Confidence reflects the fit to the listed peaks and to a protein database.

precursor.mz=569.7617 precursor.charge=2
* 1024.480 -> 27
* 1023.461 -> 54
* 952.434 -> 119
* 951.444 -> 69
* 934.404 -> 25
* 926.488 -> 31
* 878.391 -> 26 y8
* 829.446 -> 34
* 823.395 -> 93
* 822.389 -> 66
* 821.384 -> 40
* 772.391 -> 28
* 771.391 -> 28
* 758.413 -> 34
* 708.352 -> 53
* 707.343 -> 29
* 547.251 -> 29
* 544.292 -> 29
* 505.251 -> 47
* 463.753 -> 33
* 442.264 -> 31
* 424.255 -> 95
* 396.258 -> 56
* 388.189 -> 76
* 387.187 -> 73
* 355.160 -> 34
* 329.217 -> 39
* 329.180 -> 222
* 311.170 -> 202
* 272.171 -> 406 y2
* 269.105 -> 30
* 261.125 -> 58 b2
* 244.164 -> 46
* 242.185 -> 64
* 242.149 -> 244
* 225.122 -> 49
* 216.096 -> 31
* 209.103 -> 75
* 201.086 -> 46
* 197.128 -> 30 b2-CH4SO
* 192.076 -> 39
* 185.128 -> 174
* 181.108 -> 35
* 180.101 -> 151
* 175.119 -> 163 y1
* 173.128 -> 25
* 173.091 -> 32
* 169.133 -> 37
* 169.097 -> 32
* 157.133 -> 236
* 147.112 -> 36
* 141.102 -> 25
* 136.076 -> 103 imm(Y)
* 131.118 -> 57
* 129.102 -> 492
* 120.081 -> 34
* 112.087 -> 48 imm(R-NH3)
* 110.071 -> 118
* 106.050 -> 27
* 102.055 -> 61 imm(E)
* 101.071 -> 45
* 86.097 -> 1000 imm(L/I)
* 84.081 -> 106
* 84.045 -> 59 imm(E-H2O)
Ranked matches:
1. LM(+15.99)AEAGYDPR	fairly high
Mass error: -3.2 ppm
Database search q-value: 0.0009
Observed mass: 1137.509 Da
Order not fixed by the main ion series: L1-M2, A3-D8

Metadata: Sample: Nitrospira moscoviensis. Deep discovery proteomics of the nitrite-oxidizing bacterium Nitrospira moscoviensis grown on nitrite in a membrane bioreactor, to confirm expression of a genome-scale metabolic model. A soluble/whole-cell protein digest was split into 8 high pH reversed-phase fractions, and a membrane protein fraction was digested with five protease schemes; each was injected in duplicate. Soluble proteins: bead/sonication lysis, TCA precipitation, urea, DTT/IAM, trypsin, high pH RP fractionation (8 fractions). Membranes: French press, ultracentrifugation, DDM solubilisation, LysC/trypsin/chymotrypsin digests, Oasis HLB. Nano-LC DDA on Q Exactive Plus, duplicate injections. Sample details: run type: fraction series; strain: M-1; genome: NZ_CP011801.1; material: cells; medium: NOB mineral salts medium with nitrite; setting: membrane bioreactor, steady state; extract: soluble protein fraction, high pH reversed-phase fractionated; fraction: high pH fraction 3. enzyme=trypsin.